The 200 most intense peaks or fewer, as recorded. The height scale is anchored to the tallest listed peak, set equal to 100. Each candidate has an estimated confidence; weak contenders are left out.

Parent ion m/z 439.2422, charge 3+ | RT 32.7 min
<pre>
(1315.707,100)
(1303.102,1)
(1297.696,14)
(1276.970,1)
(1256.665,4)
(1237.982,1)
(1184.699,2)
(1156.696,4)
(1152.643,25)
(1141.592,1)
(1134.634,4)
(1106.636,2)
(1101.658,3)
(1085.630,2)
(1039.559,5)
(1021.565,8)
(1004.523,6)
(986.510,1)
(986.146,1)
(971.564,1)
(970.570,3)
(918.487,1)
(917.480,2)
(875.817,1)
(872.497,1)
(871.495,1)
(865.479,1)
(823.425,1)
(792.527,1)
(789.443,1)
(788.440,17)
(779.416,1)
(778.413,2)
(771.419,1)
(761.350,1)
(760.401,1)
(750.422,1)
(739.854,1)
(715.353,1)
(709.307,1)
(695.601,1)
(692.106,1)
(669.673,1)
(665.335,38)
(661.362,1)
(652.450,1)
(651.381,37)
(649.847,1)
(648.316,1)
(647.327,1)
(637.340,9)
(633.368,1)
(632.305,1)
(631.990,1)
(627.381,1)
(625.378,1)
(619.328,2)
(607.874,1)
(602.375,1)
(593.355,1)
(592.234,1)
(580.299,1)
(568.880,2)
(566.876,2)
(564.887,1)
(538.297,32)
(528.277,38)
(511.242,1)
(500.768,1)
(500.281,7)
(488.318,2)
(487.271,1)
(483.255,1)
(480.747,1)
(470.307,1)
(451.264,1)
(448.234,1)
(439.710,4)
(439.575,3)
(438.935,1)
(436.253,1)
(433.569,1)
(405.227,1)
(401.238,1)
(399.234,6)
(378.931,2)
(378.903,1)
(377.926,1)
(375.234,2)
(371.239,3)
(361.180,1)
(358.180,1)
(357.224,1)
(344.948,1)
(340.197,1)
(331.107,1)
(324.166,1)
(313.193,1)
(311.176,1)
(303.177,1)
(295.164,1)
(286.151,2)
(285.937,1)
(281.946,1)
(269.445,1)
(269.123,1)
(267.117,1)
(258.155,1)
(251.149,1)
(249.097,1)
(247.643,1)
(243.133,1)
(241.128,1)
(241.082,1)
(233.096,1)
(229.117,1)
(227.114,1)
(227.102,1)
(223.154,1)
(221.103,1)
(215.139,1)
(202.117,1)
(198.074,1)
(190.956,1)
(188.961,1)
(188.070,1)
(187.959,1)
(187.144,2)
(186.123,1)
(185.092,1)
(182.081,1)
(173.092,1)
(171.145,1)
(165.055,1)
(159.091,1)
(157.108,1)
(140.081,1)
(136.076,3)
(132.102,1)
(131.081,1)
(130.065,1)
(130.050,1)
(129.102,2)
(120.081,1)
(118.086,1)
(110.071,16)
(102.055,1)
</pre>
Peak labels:
imm(E)	102.055
imm(H)	110.071
imm(Y)	136.076
y1	182.081
int EI-CO	215.139
int HL-CO	223.154
int EI	243.133
int HL	251.149
a2	258.155
b2-NH3	269.123
b2	286.151
y2	295.164
b5-H2O^2+	324.166
int LSR	357.224
a3	371.239
b3	399.234
prec-NH3^3+	433.569
y3	451.264
int LSRL	470.307
a4	500.281
b4	528.277
y4	538.297
y5-H2O	633.368
a5	637.340
b5-H2O	647.327
y5	651.381
b5	665.335
a6	750.422
b6-H2O	760.401
y6-NH3	771.419
b6	778.413
b6 isotope	779.416
y6	788.440
y6 isotope	789.443
y7	917.480
y7 isotope	918.487
b8-NH3	1004.523
a9	1106.636
b9	1134.634
y9-H2O	1141.592
prec	1315.707
Plausible peptides: {"REIEHLSRLY": "high"}
Molecular formula: C58H94N18O17
Monoisotopic mass: 1314.7044 Da
Intensity explained: 72%
Bonds covered: 8 of 9
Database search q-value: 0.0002
Protein's organism: Homo sapiens
Residues whose order the peaks leave open: R1-E2

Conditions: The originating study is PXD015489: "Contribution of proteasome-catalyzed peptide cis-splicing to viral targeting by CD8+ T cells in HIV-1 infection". Sample organism: Homo sapiens. Recorded for this sample: strain: C8166; material: T cell line cells; treatment: HIV-1 IIIB infection; extract: HLA class I-bound peptides (W6/32 immunoprecipitation). The experiment did not involve protease digestion of the sample. What were the spectra measured on? Orbitrap Fusion Lumos.